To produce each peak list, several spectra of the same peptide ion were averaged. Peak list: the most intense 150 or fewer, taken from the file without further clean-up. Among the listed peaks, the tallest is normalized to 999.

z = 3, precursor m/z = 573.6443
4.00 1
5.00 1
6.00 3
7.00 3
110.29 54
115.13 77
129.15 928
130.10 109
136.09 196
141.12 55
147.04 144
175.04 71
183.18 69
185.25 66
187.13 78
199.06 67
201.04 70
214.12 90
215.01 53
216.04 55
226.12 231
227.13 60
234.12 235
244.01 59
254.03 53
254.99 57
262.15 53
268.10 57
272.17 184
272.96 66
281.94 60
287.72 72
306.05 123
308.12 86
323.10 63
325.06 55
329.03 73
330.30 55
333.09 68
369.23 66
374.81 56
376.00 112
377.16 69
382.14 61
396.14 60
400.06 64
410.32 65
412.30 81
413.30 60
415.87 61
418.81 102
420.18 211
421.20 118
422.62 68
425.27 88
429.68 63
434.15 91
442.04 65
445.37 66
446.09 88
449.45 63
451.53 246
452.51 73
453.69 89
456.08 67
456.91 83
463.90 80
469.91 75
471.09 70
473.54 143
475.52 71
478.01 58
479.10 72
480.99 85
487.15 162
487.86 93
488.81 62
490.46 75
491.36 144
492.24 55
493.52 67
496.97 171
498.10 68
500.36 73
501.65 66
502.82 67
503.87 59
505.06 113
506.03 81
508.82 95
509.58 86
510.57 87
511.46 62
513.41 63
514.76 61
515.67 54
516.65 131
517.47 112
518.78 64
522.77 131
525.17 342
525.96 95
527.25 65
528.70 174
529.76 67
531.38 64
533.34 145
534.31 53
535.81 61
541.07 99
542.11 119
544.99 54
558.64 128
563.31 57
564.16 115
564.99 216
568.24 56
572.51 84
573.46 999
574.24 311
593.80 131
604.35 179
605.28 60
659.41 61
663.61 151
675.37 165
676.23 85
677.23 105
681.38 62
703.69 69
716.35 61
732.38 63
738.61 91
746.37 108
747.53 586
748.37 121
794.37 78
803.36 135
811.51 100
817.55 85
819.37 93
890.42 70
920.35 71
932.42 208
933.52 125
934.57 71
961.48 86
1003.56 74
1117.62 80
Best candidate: PKPAHANADAAAAISVSK
Posterior probability: 99%
Modifications: none
Formula: C74H123N23O24
Calculated monoisotopic mass: 1717.9111 Da
Bonds covered: 17 of 17
Order not fixed by the main ion series: none
Fragment assignments:
y1-H2O	129.15
y16^2	747.53
b17^3	525.17
y2	234.12
b2	226.12
y4	420.18
y10	932.42
y6	604.35
y7	675.37
b10^2	487.15
y14^2	663.61
y5	533.34
y1	147.04
b11^2	522.77
b13^2	593.80
y10+i	933.52
y8	746.37
y17^2	811.51
y7+i	676.23
y9	817.55
y12	1117.62
y11	1003.56
y3	333.09
b5	531.38
b3	323.10
b7	716.35
y6+i	605.28
y5+i	534.31

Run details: Source species: Zea mays. Which fragmentation method? HCD. Expect fragment mass errors of up to 0.5 m/z.